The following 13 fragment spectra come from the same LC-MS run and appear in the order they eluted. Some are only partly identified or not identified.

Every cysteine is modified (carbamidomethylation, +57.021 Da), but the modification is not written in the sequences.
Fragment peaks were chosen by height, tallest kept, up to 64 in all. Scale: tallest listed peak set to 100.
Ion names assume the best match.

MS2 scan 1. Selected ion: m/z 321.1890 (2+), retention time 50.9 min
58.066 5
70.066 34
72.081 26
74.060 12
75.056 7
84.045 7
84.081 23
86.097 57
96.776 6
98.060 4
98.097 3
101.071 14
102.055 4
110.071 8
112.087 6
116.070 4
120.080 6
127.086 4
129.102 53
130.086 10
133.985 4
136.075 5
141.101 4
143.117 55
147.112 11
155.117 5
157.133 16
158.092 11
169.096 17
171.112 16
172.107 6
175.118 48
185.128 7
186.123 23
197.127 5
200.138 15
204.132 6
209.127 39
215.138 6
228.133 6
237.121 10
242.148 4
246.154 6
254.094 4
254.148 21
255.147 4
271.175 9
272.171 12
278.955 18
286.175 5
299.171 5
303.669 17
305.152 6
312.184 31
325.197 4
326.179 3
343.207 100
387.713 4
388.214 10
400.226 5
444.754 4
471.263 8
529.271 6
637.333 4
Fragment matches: none
Assignment: no reliable match

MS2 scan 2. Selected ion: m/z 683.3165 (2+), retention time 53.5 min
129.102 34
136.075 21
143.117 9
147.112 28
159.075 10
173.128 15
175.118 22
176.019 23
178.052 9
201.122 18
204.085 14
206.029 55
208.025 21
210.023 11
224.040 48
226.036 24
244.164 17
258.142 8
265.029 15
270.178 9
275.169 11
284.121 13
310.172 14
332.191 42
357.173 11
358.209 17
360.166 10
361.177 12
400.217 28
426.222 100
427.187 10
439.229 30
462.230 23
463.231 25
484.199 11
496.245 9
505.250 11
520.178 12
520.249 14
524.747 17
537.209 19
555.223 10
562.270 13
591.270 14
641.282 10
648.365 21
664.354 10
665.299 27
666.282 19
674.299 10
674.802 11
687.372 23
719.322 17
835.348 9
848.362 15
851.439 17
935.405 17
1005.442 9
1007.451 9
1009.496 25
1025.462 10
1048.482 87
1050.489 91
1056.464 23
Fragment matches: none
Assignment: none found

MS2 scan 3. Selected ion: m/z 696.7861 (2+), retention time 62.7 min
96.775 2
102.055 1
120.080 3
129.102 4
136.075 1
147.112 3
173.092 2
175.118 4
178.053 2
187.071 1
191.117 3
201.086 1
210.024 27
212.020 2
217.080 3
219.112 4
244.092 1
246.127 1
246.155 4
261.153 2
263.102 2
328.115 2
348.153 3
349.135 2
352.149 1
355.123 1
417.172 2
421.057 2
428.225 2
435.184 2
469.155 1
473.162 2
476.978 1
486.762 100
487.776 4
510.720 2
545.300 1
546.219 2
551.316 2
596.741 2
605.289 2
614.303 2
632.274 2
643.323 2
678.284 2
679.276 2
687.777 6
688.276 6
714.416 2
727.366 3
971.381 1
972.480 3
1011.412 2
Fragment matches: none
Assignment: unknown

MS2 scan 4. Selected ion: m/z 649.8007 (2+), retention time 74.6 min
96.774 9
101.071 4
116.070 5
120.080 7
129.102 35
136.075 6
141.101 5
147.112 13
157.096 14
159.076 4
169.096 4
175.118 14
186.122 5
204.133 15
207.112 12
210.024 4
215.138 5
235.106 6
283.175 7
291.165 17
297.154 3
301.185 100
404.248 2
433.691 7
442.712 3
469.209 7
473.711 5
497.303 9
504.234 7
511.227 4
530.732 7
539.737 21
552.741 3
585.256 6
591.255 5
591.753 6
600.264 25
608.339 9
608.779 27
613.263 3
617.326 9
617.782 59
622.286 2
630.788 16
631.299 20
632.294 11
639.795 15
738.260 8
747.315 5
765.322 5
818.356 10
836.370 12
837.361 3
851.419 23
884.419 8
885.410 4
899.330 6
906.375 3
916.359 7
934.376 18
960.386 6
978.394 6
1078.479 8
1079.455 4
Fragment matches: none
Assignment: no confident match

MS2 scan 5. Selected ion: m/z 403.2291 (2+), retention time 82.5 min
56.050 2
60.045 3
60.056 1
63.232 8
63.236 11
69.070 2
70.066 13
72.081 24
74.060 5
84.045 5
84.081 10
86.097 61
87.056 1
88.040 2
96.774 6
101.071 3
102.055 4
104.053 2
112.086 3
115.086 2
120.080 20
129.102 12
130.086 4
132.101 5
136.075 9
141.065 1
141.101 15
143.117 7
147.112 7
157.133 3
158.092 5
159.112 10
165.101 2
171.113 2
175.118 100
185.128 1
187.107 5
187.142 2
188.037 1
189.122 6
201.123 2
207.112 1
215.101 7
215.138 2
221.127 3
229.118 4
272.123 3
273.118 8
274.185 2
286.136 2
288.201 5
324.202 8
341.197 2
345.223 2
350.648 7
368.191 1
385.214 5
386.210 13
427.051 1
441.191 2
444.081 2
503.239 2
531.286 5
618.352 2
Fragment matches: none
Assignment: no peptide assigned

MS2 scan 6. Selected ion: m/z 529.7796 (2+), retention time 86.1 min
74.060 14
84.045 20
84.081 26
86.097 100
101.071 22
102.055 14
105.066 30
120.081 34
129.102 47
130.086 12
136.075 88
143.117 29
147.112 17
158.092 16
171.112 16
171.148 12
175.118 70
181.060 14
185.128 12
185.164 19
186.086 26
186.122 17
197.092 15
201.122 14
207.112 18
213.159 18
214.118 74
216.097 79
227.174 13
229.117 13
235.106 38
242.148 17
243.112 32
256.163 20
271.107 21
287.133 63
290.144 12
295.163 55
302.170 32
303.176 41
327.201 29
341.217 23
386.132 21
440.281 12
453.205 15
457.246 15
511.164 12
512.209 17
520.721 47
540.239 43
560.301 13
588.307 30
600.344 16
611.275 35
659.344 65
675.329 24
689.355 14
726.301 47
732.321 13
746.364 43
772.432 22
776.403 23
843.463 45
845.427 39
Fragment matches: y1 +R = 175.118; y2 +Q = 303.176; y5 +GID = 588.307; y6 +A = 659.344; y7 +I = 772.432; y8 +A = 843.463; b2 +SQ = 216.097; b3 +A = 287.133; y1-17 = 158.092; internal-IAG = 242.148; internal-AIA = 256.163; imm(Q-17) = 84.045; imm(L/I) = 86.097; imm(Q) = 101.071
Assignment: SQAIAGIDQR - 0.85; else another sequence or form - 0.15

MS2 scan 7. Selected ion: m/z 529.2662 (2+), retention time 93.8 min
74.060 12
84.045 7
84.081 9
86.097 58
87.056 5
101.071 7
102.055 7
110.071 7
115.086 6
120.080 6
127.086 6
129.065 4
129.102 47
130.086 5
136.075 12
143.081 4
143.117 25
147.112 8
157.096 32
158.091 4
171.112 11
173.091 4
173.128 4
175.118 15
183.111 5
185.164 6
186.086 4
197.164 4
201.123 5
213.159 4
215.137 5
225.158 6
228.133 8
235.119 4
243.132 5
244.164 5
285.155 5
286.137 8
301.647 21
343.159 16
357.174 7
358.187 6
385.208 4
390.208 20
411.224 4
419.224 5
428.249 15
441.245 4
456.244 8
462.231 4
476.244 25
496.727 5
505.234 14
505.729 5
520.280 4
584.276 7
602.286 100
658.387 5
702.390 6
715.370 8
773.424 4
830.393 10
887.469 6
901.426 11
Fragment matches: none
Assignment: no confident match

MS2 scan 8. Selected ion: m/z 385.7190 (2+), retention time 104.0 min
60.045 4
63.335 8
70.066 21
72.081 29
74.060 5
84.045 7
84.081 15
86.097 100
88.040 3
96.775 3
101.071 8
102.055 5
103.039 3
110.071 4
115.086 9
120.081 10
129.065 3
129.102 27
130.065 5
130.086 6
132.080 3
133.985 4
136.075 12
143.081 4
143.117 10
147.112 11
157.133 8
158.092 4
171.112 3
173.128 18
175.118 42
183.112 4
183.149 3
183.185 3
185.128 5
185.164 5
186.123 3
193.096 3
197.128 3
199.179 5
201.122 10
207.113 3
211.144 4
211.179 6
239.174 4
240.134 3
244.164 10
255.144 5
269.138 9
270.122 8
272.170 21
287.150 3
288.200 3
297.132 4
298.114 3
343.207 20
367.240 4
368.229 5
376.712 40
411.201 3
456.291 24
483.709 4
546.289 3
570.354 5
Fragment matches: none
Assignment: unknown

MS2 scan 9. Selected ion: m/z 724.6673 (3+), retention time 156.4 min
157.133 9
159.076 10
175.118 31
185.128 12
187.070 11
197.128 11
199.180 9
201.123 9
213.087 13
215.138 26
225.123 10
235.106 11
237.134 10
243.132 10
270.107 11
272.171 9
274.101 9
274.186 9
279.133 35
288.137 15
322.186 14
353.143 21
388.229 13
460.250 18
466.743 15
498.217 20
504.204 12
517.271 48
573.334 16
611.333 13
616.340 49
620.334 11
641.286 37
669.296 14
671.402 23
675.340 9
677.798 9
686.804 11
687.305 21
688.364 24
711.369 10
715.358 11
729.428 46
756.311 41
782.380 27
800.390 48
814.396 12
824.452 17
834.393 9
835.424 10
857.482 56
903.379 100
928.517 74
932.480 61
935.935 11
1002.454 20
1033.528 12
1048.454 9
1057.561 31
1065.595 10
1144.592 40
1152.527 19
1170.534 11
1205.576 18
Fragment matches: none
Assignment: no reliable match

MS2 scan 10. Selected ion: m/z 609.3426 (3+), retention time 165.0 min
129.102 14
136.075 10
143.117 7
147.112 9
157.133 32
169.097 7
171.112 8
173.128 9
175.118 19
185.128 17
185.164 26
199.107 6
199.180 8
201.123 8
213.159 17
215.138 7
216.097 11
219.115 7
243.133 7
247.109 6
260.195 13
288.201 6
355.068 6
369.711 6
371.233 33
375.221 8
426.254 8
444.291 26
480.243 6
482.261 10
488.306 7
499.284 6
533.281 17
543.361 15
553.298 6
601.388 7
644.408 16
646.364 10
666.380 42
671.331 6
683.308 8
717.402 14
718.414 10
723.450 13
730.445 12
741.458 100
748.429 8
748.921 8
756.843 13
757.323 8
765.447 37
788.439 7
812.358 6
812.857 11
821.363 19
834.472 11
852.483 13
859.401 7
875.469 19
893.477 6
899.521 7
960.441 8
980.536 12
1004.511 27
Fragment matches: none
Assignment: no confident match

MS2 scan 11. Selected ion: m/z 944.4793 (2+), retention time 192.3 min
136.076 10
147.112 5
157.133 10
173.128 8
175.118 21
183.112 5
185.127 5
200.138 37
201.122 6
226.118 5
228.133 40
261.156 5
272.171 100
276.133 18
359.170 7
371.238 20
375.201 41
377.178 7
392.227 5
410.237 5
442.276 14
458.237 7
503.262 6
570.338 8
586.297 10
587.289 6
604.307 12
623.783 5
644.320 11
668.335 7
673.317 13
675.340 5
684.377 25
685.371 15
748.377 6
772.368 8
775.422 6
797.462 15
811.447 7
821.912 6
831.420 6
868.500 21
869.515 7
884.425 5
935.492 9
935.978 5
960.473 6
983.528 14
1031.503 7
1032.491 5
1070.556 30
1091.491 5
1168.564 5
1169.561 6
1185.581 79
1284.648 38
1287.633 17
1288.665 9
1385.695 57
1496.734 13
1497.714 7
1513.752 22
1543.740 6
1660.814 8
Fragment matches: none
Assignment: no reliable match

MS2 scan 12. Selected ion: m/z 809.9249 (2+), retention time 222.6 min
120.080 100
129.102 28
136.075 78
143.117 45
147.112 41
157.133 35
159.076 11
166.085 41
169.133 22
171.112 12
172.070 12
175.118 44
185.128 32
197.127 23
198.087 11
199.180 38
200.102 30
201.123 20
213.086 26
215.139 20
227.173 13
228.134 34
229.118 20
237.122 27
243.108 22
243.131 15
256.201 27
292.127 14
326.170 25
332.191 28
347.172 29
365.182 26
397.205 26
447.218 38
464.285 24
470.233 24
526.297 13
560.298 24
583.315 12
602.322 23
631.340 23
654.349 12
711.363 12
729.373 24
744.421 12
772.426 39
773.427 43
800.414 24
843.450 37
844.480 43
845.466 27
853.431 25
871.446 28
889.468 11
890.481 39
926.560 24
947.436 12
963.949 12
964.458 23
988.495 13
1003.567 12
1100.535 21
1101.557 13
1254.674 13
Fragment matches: none
Assignment: no reliable match

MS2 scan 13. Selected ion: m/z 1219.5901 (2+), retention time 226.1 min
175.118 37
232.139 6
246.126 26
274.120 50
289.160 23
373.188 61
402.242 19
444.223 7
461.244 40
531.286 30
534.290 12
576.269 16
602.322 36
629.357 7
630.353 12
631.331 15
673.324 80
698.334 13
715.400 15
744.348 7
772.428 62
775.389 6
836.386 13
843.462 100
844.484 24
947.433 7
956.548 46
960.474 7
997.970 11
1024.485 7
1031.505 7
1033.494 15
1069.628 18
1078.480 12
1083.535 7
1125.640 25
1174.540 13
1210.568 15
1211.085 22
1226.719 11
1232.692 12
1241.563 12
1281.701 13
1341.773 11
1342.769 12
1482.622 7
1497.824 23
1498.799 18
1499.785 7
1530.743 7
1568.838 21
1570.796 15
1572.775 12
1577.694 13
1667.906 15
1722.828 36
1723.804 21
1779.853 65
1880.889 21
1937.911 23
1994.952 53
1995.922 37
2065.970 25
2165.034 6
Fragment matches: none
Assignment: unidentified

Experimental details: Cleaved with trypsin. Run on Q Exactive, fragmented with HCD.